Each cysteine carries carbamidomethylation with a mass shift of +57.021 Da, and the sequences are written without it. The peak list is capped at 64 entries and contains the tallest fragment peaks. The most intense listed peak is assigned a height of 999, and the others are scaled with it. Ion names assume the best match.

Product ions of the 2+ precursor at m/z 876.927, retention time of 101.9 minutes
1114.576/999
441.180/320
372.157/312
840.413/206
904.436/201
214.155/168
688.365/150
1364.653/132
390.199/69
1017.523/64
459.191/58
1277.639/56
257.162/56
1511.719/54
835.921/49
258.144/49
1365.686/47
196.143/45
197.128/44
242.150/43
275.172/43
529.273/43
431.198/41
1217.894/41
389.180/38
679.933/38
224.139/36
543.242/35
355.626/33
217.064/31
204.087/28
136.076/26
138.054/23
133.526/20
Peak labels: y2 275.172; y3 390.199; y6 688.365; y8 904.436; y9 1017.523; y10 1114.576; y11 1277.639; y13 1511.719; b2 242.150; y2-H2O 257.162; y2-NH3 258.144; b2-H2O 224.139; b3-NH3 372.157; b4-NH3 459.191; a2 214.155; imm(Y) 136.076
Best hit: QLM[Oxidation]SYPLSEGQLDQK
Reliability: 0.99
Mods: oxidation on M3
Chemical formula: C75H121N19O27S
Monoisotopic mass: 1751.8400 Da
Backbone bonds with an ion: 8 of 14
From protein: Liver carboxylesterase 1 (CES1, P23141)
Organism: Homo sapiens
Precursor neutral mass: 1751.839 Da
Residues whose order the peaks leave open: Q1-L2, M3-S4, S8-E9, G10-L12, Q14-K15

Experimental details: The analysed material came from Homo sapiens. Experimental condition: material: omental adipose tissue; method: label-free, Q Exactive. For these spectra the fragmentation method was HCD.